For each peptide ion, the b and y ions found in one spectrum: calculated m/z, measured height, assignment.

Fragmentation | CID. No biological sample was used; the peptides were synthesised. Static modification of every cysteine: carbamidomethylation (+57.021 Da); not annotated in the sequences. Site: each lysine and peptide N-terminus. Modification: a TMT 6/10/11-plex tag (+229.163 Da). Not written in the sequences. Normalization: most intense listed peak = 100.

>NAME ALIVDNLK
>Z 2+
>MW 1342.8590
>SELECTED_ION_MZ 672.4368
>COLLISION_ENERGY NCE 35
(301.207,24) [b1]
(359.718,24) [y4(2+)]
(376.276,41) [y1]
(414.291,47) [b2]
(489.360,12) [y2]
(527.375,65) [b3]
(603.403,100) [y3]
(626.444,29) [b4]
(718.430,29) [y4]
(741.471,82) [b5]
(817.498,59) [y5]
(855.514,12) [b6]
(930.582,29) [y6]
(968.598,12) [b7]
(1043.666,24) [y7]

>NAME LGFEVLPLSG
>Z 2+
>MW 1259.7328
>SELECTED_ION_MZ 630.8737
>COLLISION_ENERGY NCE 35
(373.208,52) [y4]
(486.292,9) [y5]
(547.344,1) [b3]
(585.361,5) [y6]
(676.387,2) [b4]
(775.455,12) [b5]
(888.539,100) [b6]
(1098.676,4) [b8]

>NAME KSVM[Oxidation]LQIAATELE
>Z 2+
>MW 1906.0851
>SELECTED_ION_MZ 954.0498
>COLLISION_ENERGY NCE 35
(491.235,2) [y4]
(562.272,1) [y5]
(581.357,24) [b6(2+)]
(587.428,8) [b1]
(633.309,3) [y6]
(637.899,52) [b7(2+)]
(673.418,62) [b8(2+)]
(674.460,5) [b2]
(708.936,72) [b9(2+)]
(746.393,3) [y7]
(759.460,33) [b10(2+)]
(773.529,11) [b3]
(823.981,100) [b11(2+)]
(874.452,4) [y8]
(880.523,81) [b12(2+)]
(920.564,7) [b4]
(987.536,1) [y9]
(1033.648,6) [b5]
(1134.571,1) [y10]
(1161.707,12) [b6]
(1274.791,17) [b7]
(1345.828,10) [b8]
(1416.865,8) [b9]
(1517.913,2) [b10]
(1646.955,1) [b11]

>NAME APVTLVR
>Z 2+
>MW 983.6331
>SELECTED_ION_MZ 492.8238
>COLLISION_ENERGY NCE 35
(175.119,32) [y1]
(274.187,6) [y2]
(301.207,52) [b1]
(387.271,2) [y3]
(398.260,2) [b2]
(488.319,1) [y4]
(497.328,7) [b3]
(587.388,2) [y5]
(598.376,34) [b4]
(684.440,100) [y6]
(711.460,64) [b5]
(810.529,45) [b6]

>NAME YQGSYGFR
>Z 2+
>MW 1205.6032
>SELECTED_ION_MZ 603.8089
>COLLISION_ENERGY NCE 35
(175.119,10) [y1]
(322.187,4) [y2]
(379.209,7) [y3]
(393.234,40) [b1]
(521.292,37) [b2]
(542.272,12) [y4]
(578.314,18) [b3]
(629.304,7) [y5]
(665.346,51) [b4]
(686.326,46) [y6]
(814.384,65) [y7]
(828.409,48) [b5]
(885.430,100) [b6]
(1032.499,62) [b7]

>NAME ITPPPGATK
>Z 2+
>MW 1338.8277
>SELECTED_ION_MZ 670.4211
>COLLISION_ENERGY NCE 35
(343.254,27) [b1]
(351.721,5) [y5(2+)]
(376.276,15) [y1]
(400.247,35) [y6(2+)]
(444.302,56) [b2]
(448.774,22) [y7(2+)]
(477.323,6) [y2]
(499.298,3) [y8(2+)]
(541.355,2) [b3]
(548.361,3) [y3]
(605.382,5) [y4]
(638.407,86) [b4]
(702.435,16) [y5]
(792.482,1) [b6]
(799.488,21) [y6]
(863.519,3) [b7]
(896.540,100) [y7]
(964.567,4) [b8]
(997.588,38) [y8]

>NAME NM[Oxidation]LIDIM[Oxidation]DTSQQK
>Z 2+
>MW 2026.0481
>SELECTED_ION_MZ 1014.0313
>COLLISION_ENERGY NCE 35
(717.417,33) [b4]
(820.473,100) [y5]
(832.444,83) [b5]
(935.500,33) [y6]
(945.528,33) [b6]
(1082.535,17) [y7]
(1195.619,83) [y8]
(1207.590,33) [b8]
(1310.646,50) [y9]

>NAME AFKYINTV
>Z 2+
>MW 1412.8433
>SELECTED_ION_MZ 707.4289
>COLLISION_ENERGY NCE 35
(301.207,8) [b1]
(448.276,5) [b2]
(484.802,40) [b4(2+)]
(541.344,66) [b5(2+)]
(598.366,100) [b6(2+)]
(648.889,77) [b7(2+)]
(805.534,6) [b3]
(966.582,8) [y6]
(968.597,7) [b4]
(1081.681,9) [b5]
(1113.651,11) [y7]
(1195.724,2) [b6]

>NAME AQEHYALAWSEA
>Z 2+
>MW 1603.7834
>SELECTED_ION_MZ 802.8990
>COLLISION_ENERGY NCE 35
(301.207,4) [b1]
(306.130,2) [y3]
(429.266,10) [b2]
(465.238,29) [b6(2+)]
(492.209,7) [y4]
(521.780,47) [b7(2+)]
(557.298,100) [b8(2+)]
(558.308,6) [b3]
(563.246,3) [y5]
(588.770,1) [y10(2+)]
(650.338,37) [b9(2+)]
(676.330,2) [y6]
(693.854,39) [b10(2+)]
(695.367,11) [b4]
(747.367,3) [y7]
(758.375,37) [b11(2+)]
(858.431,12) [b5]
(910.430,2) [y8]
(929.468,15) [b6]
(1042.552,27) [b7]
(1047.489,1) [y9]
(1113.589,34) [b8]
(1299.668,2) [b9]

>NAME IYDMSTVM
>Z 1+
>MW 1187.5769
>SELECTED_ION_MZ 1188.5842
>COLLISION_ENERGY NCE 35
(343.254,4) [b1]
(506.318,10) [b2]
(621.345,81) [b3]
(752.385,29) [b4]
(839.417,38) [b5]
(940.465,74) [b6]
(1039.533,100) [b7]

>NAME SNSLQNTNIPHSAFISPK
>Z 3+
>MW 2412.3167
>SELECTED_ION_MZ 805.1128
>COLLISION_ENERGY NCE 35
(317.202,2) [b1]
(376.276,26) [y1]
(431.245,3) [b2]
(473.328,60) [y2]
(489.795,2) [y7(2+)]
(518.277,7) [b3]
(558.324,8) [y8(2+)]
(560.361,54) [y3]
(606.851,64) [y9(2+)]
(631.361,16) [b4]
(663.393,7) [y10(2+)]
(673.445,42) [y4]
(718.378,39) [b11(2+)]
(720.414,5) [y11(2+)]
(759.420,24) [b5]
(761.894,29) [b12(2+)]
(770.938,10) [y12(2+)]
(797.413,7) [b13(2+)]
(820.513,34) [y5]
(827.959,3) [y13(2+)]
(870.947,58) [b14(2+)]
(873.463,11) [b6]
(891.550,29) [y6]
(927.489,47) [b15(2+)]
(948.531,3) [y15(2+)]
(971.005,12) [b16(2+)]
(974.510,6) [b7]
(978.582,35) [y7]
(992.047,2) [y16(2+)]
(1019.531,4) [b17(2+)]
(1049.068,2) [y17(2+)]
(1088.553,35) [b8]
(1115.641,8) [y8]
(1201.637,100) [b9]
(1212.694,44) [y9]
(1325.778,1) [y10]
(1435.749,1) [b11]

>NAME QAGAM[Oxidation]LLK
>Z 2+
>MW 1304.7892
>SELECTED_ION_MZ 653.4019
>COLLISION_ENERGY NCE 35
(358.229,48) [b1]
(375.243,5) [y4(2+)]
(376.276,92) [y1]
(410.762,1) [y5(2+)]
(429.266,25) [b2]
(474.791,3) [y7(2+)]
(486.287,9) [b3]
(489.360,27) [y2]
(557.324,27) [b4]
(602.444,22) [y3]
(704.360,13) [b5]
(749.479,11) [y4]
(817.444,42) [b6]
(820.516,8) [y5]
(877.538,20) [y6]
(930.528,29) [b7]
(948.575,100) [y7]

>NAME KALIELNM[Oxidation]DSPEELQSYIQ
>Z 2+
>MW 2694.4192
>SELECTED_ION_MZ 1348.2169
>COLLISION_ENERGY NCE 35
(587.428,13) [b1]
(638.314,3) [y5]
(658.465,12) [b2]
(751.398,16) [y6]
(751.936,5) [b9(2+)]
(771.549,20) [b3]
(795.452,10) [b10(2+)]
(880.441,1) [y7]
(884.633,31) [b4]
(908.500,13) [b12(2+)]
(973.021,44) [b13(2+)]
(1013.676,36) [b5]
(1029.563,28) [b14(2+)]
(1093.593,74) [b15(2+)]
(1106.536,17) [y9]
(1126.760,35) [b6]
(1137.109,32) [b16(2+)]
(1193.568,14) [y10]
(1218.640,51) [b17(2+)]
(1240.803,24) [b7]
(1275.182,100) [b18(2+)]
(1308.595,11) [y11]
(1387.838,9) [b8]
(1455.631,2) [y12]
(1502.865,73) [b9]
(1569.674,3) [y13]
(1589.897,36) [b10]
(1682.758,2) [y14]
(1686.950,1) [b11]
(1811.800,2) [y15]
(1815.993,6) [b12]
(1924.884,1) [y16]
(1945.035,11) [b13]